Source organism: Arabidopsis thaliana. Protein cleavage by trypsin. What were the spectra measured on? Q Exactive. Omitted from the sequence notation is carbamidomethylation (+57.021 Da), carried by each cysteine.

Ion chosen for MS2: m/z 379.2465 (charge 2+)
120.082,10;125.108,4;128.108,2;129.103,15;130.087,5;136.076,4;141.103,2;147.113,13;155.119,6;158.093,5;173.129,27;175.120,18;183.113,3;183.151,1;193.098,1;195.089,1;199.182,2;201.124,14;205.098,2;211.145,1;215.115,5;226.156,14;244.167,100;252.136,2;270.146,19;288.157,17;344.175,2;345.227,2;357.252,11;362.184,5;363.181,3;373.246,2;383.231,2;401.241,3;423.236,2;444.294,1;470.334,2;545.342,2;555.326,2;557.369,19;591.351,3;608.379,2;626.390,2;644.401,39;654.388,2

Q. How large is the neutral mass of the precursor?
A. Mass (neutral) 756.478 Da, computed as (m/z − 1.00728) × 2.

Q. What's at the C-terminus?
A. Lysine (K)

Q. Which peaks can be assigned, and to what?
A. 147.113 (y1), 244.167 (y2), 357.252 (y3), 470.334 (y4), 557.369 (y5), 644.401 (y6), 201.124 (b2), 288.157 (b3), 401.241 (b4), 129.103 (y1-H2O), 130.087 (y1-NH3), 226.156 (y2-H2O), 626.390 (y6-H2O), 183.113 (b2-H2O), 270.146 (b3-H2O), 383.231 (b4-H2O), 173.129 (a2), 373.246 (a4), 183.151 (internal LP-CO), 211.145 (internal LP)

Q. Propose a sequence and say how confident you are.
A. LSSLLPK
ID confidence: 0.99

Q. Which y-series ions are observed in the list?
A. y1, y2, y3, y4, y5 and y6.

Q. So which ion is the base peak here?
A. m/z 244.167 is assigned as y2, that is, the last 2 residues (PK), charge 1+.